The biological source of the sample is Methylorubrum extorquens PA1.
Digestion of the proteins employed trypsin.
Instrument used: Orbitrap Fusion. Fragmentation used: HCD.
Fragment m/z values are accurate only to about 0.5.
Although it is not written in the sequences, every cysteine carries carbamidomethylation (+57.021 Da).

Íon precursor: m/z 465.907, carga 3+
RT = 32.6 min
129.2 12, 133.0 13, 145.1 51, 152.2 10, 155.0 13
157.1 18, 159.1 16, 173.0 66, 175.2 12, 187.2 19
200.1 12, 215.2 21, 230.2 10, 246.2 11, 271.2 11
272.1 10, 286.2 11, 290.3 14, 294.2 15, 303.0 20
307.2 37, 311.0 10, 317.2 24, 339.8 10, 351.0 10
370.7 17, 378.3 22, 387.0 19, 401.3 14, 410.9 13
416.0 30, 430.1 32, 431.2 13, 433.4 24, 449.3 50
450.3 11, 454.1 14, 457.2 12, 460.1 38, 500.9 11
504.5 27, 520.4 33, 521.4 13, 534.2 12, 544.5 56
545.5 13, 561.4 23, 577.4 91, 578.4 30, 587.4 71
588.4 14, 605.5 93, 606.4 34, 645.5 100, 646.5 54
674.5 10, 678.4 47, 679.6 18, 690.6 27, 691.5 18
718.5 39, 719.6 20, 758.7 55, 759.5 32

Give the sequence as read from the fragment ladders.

The neutral mass of the precursor (m/z 465.907, 3+) is 1394.699 Da.

y-ion series, C-terminus onward, starting at 19.018 (water plus a proton):
y2 307.2: +288.2 = a gap that may be C(+57.02) + K/Q (this step gives no order)
y3 378.3: +71.1 = A
y4 449.3: +71.0 = A
y5 520.4: +71.1 = A
y6 577.4: +57.0 = G
y7 678.4: +101.0 = T
Whole peptide (MH+) minus the last y ion: 717.3 = a gap, left open

Reading from the N-terminal end, the b series starts at a proton (1.007):
b? 433.4: +432.4 = a gap, left open
b? 504.5: +71.1 = A
b? 605.5: +101.0 = T
b? 718.5: +113.0 = L/I

From these steps alone: <gap 432.4>ATLTGAAA<gap 288.2>. Read L as L or I.

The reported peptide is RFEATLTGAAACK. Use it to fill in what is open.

The gap of 432.4 is RFE, calculated 432.212.
The gap of 288.2 is C[+57.0215]K, calculated 288.126.
Calculated mass 1394.698 Da; observed 1394.699 Da.

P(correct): 0.99
Fragment matches: 129.2 a1 or y1-H2O; 290.3 y2-NH3; 307.2 y2; 339.8 y7^2; 378.3 y3; 433.4 b3; 449.3 y4; 450.3 y4 13C; 460.1 p-H2O^3; 504.5 b4; 520.4 y5; 521.4 y5 13C; 577.4 y6; 578.4 y6 13C; 587.4 b5-H2O; 588.4 b5-H2O 13C; 605.5 b5; 606.4 b5 13C; 678.4 y7; 679.6 y7 13C; 718.5 b6; 719.6 b6 13C